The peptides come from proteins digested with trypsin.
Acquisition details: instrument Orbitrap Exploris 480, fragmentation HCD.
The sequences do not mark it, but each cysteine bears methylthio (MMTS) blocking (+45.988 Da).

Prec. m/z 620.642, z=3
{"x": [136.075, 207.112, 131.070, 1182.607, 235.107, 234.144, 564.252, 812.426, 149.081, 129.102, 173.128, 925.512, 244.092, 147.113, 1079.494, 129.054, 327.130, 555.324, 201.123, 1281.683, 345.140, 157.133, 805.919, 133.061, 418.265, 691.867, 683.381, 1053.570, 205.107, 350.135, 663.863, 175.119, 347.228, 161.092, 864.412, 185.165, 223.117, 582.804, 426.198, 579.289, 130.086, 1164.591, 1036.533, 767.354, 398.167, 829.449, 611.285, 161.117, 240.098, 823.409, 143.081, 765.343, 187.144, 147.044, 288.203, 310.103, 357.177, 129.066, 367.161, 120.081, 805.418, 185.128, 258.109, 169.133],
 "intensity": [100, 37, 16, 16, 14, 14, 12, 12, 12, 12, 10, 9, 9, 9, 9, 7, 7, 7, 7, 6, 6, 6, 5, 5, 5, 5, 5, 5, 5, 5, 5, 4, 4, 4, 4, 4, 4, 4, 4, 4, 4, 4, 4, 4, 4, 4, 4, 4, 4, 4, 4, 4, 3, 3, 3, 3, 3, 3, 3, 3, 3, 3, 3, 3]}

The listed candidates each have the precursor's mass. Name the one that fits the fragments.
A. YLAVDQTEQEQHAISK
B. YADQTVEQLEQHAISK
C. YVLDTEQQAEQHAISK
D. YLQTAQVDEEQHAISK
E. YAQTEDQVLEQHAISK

Choice B (YADQTVEQLEQHAISK).

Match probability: 99%
Matched peaks: immonium Y = 136.075, a2 = 207.112, y10 = 1182.607, b2 = 235.107, y2 = 234.144, y7 = 812.426, y1-H2O = 129.102, y8 = 925.512, int. DQ = 244.092, y1 = 147.113, int. DQT-H2O = 327.130, y5 = 555.324, y4-NH3++ = 201.123, y11 = 1281.683, int. DQT = 345.140, int. AI-CO = 157.133, y4 = 418.265, y12++ = 691.867, y6 = 683.381, y9 = 1053.570, b3 = 350.135, y3 = 347.228, y10-H2O++ = 582.804, y1-NH3 = 130.086, y10-H2O = 1164.591, y9-NH3 = 1036.533, int. EQ-H2O = 240.098, int. VEQ = 357.177, int. AI = 185.128, int. EQ = 258.109